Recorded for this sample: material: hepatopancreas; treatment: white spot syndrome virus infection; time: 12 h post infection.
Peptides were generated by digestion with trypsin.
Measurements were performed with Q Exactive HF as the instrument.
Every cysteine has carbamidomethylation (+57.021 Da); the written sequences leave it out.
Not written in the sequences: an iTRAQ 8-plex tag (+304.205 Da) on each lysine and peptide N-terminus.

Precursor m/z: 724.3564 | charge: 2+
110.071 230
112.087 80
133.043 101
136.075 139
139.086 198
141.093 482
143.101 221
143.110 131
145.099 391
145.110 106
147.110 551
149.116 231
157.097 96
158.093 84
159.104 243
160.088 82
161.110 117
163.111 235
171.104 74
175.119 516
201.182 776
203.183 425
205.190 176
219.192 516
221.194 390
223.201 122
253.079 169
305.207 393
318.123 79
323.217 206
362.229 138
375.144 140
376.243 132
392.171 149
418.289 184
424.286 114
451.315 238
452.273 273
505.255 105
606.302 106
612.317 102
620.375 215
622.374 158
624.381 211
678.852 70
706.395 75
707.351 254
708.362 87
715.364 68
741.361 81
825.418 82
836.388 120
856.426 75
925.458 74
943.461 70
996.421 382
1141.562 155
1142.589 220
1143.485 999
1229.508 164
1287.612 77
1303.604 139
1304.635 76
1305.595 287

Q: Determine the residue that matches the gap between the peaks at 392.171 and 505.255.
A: Observed 113.084, residue mass 113.084, matched to leucine or isoleucine (L/I).

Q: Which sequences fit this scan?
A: FCETTIGCR (99%)

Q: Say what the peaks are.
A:
immonium R-17 112.09
immonium C(cam) 133.04
y1-17 158.09
y1 175.12
y2-17 318.12
y3-17 375.14
y3 392.17
a1 424.29
b1 452.27
y4 505.26
y5 606.30
b2 612.32
y6 707.35
b3 741.36
y7 836.39
b5 943.46
y8 996.42